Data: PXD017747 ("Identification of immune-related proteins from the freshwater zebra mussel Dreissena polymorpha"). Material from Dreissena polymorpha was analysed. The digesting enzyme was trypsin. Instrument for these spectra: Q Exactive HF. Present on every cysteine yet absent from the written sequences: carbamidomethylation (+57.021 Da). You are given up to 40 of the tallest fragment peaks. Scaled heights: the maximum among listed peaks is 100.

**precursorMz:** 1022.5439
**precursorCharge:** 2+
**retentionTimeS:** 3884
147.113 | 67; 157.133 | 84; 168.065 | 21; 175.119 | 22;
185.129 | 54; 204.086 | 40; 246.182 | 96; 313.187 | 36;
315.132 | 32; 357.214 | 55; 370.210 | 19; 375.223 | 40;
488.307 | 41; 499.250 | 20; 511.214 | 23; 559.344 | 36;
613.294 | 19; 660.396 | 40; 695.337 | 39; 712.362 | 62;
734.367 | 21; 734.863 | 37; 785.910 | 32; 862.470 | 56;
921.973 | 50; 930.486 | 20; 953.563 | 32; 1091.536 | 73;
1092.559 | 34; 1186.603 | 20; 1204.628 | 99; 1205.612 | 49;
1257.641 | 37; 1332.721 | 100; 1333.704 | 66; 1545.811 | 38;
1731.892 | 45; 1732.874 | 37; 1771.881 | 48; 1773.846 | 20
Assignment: AIQGENVKLNDAMTALEVK
Chance of being right: 0.99
Modifications: none
Precursor error: +3.0 ppm
Matched intensity: 72%
Order taken from the database: A1-I2, N10-D11, A12-M13
Fragment annotation: 147.113 (y1+), 157.133 (a2+), 185.129 (b2+), 246.182 (y2+), 313.187 (b3+), 315.132 (internal-QGE), 357.214 (y3-H2O+), 370.210 (b4+), 375.223 (y3+), 488.307 (y4+), 499.250 (b5+), 559.344 (y5+), 613.294 (b6+), 660.396 (y6+), 695.337 (b7-NH3+), 712.362 (b7+), 734.367 (b14-H2O++), 734.863 (b14-NH3++), 862.470 (y8+), 921.973 (y17-NH3++), 930.486 (y17++), 1091.536 (y10+), 1186.603 (y11-H2O+), 1204.628 (y11+), 1332.721 (y12+), 1731.892 (y16+)